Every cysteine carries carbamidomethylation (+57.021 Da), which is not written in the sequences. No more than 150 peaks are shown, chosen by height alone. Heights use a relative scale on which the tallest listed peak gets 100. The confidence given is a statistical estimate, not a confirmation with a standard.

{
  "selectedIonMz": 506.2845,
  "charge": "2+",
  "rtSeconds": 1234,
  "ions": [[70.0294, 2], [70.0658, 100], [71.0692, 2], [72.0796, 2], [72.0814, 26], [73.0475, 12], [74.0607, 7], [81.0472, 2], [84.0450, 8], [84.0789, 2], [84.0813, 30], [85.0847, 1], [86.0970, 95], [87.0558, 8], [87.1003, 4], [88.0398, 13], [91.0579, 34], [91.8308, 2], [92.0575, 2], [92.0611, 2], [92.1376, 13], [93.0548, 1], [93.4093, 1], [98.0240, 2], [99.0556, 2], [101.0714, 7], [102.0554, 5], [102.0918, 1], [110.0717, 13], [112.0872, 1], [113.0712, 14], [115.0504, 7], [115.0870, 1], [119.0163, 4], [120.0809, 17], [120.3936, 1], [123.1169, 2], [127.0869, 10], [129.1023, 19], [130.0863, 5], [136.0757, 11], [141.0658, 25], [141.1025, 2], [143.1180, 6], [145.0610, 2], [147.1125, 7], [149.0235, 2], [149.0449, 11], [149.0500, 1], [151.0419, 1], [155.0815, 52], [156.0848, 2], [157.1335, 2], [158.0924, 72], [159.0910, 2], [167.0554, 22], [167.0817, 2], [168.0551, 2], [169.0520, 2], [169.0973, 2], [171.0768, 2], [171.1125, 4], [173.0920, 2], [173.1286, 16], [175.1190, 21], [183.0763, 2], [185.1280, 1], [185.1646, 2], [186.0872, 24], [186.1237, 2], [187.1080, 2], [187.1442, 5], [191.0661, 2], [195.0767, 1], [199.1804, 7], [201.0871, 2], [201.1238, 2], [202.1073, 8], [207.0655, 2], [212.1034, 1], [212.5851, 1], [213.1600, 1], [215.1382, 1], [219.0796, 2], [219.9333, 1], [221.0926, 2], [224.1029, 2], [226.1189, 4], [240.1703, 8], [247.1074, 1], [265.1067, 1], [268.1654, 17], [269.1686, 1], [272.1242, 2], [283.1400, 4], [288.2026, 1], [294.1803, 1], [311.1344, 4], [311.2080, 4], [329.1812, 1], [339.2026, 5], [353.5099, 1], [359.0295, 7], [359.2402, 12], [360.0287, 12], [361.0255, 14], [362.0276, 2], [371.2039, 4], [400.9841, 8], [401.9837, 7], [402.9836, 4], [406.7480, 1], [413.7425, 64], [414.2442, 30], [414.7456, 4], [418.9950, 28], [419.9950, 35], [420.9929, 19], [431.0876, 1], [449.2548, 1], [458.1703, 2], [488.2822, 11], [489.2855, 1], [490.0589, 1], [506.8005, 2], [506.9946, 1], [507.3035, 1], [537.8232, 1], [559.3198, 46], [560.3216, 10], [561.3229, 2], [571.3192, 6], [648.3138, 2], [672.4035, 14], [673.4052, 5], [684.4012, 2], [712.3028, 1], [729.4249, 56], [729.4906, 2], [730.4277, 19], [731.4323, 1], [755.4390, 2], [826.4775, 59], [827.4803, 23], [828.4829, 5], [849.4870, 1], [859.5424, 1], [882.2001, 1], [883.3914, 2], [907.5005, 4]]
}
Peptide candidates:
  NAPGIAEAIR (0.99)
Mass error: +3.5 ppm
Backbone bonds with an ion: 8 of 9
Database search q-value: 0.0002
Organism: Roseburia intestinalis
Precursor neutral mass: 1010.554 Da
Stretches of unproven order: N1-A2
Explained peaks:
70.0658,Imm-P
71.0692,Imm-P 13C
84.0450,Imm-E-H2O
86.0970,Imm-L/I
87.0558,a1
87.1003,Imm-L/I 13C
102.0554,Imm-E
112.0872,Imm-R-NH3
127.0869,internal PG-CO
141.1025,internal AP-CO
143.1180,internal GI-CO
155.0815,internal PG
156.0848,internal PG 13C
157.1335,internal IA-CO
158.0924,a2
169.0973,internal AP
171.1125,internal GI
173.0920,internal AE-CO
175.1190,y1
183.0763,internal AE-H2O
185.1280,internal IA
186.0872,b2
201.0871,internal AE
226.1189,internal APG
268.1654,internal PGI
269.1686,internal PGI 13C
272.1242,internal AEA
283.1400,b3
288.2026,y2
339.2026,internal APGI
359.2402,y3
413.7425,y8++
414.2442,y8++ 13C
414.7456,y8++ 13C2
488.2822,y4
489.2855,y4 13C
559.3198,y5
560.3216,y5 13C
561.3229,y5 13C2
672.4035,y6
673.4052,y6 13C
729.4249,y7
730.4277,y7 13C
731.4323,y7 13C2
826.4775,y8
827.4803,y8 13C
828.4829,y8 13C2

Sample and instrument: The sample was prepared from Roseburia intestinalis L1-82. Proteins were cut into peptides with trypsin. Spectra were recorded on Q Exactive using HCD fragmentation.